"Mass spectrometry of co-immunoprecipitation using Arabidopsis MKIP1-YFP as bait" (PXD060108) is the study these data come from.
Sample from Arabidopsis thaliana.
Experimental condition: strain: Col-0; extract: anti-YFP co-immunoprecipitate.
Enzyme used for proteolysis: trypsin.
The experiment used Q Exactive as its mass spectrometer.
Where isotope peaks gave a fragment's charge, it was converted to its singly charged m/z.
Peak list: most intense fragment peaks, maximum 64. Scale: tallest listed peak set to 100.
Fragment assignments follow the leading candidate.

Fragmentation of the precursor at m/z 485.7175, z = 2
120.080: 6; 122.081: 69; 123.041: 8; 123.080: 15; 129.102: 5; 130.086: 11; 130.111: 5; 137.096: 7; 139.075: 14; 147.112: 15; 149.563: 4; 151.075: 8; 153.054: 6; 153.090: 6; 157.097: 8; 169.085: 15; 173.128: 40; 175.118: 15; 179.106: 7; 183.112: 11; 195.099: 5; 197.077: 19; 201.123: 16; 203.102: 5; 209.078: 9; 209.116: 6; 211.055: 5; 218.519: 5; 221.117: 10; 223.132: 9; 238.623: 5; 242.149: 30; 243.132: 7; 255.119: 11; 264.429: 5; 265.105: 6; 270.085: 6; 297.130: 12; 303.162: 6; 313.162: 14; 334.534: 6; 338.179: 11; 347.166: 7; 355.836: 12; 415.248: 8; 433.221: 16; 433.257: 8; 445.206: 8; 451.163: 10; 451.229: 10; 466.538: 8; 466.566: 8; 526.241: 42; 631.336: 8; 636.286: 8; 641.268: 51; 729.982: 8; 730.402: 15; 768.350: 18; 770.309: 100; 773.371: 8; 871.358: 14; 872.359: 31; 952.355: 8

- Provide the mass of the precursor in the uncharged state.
  Computed: 969.420 Da. Method: (m/z − 1.00728) × 2.

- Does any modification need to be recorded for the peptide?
  None to report.

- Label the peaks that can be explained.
  y1+: 175.12
y2+: 338.18
y4+: 526.24
y5+: 641.27
y6+: 770.31
y7+: 871.36
b2+: 201.12
b2-H2O+: 183.11
a2+: 173.13

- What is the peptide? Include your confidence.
  VTEDGMYR
Chance of being right: 0.99
Lower-ranked matches: none